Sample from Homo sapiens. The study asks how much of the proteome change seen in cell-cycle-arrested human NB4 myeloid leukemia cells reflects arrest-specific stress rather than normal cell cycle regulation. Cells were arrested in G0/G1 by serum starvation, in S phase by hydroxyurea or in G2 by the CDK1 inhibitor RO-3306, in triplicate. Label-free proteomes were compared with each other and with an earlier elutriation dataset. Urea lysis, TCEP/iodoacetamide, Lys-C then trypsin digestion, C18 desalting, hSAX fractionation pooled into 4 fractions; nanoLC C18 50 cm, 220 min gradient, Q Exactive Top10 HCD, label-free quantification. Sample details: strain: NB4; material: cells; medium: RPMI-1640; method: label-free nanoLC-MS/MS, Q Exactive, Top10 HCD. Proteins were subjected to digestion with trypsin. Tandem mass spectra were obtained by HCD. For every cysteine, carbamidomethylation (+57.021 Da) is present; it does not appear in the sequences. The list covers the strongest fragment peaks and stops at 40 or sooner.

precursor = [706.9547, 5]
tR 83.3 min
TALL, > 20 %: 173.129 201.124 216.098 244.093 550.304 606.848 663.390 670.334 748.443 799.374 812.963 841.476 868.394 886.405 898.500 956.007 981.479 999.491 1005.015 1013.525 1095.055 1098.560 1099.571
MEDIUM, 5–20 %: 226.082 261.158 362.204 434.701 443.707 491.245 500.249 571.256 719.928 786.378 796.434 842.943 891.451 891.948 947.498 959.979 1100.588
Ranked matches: {"FAHTNVESLVNEYDDNGEGIILFRPSHLTNK as its M+1 isotope": "90%"}
Modifications: none; Monoisotopic mass: 3528.7274 Da; Source protein: Protein disulfide-isomerase A3 (PDIA3, P30101); Residues: 184-214; Protein's organism: Homo sapiens; Measured neutral mass: 3529.737 Da (M+1 peak); Stretches of unproven order: F1-V6, N11-E12, F23-R24, P25-L28, N30-K31
Fragment ions: SL-CO internal at 173.129; SL internal at 201.124; TN internal at 216.098; NE-H2O internal at 226.082; NE internal at 244.093; y2 at 261.158; y3 at 362.204; b8-H2O^2+ at 434.701; b8^2+ at 443.707; b9-H2O^2+ at 491.245; b9^2+ at 500.249; y9^2+ at 550.304; y10^2+ at 606.848; y11^2+ at 663.390; b6 at 670.334; y12^2+ at 719.928; y13^2+ at 748.443; y7 at 796.434; b7 at 799.374; y14^2+ at 812.963; y15^2+ at 841.476; b8-H2O at 868.394; b8 at 886.405; y16^2+ at 898.500; y17-NH3^2+ at 947.498; y17^2+ at 956.007; b9-H2O at 981.479; b9 at 999.491; y18-NH3^2+ at 1005.015; y18^2+ at 1013.525; y19^2+ at 1095.055; b10 at 1098.560; b10 isotope at 1099.571